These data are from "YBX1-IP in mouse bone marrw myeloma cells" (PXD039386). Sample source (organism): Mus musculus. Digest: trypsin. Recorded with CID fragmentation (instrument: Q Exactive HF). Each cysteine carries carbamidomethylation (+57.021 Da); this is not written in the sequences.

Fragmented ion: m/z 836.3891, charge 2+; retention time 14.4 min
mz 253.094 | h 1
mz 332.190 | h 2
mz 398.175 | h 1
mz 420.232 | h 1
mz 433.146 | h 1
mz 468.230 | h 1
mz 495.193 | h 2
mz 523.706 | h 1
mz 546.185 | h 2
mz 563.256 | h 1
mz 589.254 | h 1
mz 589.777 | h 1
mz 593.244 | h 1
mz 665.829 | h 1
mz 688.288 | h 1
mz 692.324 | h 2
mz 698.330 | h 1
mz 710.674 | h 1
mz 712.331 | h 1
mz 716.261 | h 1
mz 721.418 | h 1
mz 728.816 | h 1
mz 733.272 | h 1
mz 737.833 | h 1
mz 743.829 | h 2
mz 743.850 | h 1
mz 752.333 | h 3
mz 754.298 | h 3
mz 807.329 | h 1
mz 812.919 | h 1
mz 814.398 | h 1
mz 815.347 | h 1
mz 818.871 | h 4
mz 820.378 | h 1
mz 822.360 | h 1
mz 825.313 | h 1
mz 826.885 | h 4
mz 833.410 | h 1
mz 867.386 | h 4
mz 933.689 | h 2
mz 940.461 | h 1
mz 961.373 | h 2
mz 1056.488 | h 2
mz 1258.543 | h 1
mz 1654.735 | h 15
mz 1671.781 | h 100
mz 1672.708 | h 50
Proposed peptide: HDNQCVLISGESGAGK
How sure: very likely, 90%
Lower-ranked matches: none in contention
Formula: C67H110N22O26S | Precursor error: -2.7 ppm | Intensity explained: 49% | Bonds covered: 6 of 15 | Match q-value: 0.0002
Peak identities: 332.190 [y4+]; 692.324 [y8+]; 253.094 [b2+]; 495.193 [b4+]; 754.298 [b6+]; 867.386 [b7+]; 1671.781 [precursor+]